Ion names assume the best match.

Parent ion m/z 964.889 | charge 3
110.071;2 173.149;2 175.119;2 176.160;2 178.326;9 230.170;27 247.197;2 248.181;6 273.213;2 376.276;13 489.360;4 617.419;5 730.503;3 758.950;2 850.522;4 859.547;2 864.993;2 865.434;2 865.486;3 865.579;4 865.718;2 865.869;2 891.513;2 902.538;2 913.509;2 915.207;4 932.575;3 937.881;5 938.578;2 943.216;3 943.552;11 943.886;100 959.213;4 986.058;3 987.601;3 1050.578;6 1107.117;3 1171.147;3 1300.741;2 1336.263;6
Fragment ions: y1 376.276, y2 489.360, y3 617.419, y4 730.503, y5 859.547, y6 987.601, b7^2 758.950, a1 273.213, precursor-CH4SO^3 943.552, precursor-NH3^3 959.213, whole tag 230.170
Proposed sequence: (tmt)-AQK(tmt)DEEK(tmt)M(ox)EIQEIQLK(tmt) (confidence 0.90)
Elemental formula: C115[13C]16H222N26[15N]4O39S; Calculated monoisotopic mass: 2891.6449 Da; Bonds covered: 7 of 15; Protein: Tropomyosin alpha-1 chain (Tpm1, P58771); Position in protein: 134-149; Organism: Mus musculus; Stretches of unproven order: A1-K7, M8-I10

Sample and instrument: Taxonomy: Mus musculus. Experimental condition: strain: C57BL/6J; material: quadriceps muscle; extract: TiO2 phosphopeptide enrichment (acetyl-lysine flow-through); sex: male; mixed groups: young, aged, aged + Corylin, pooled reference. The peptides result from digestion with trypsin. The mass spectrometer was Orbitrap Fusion Lumos.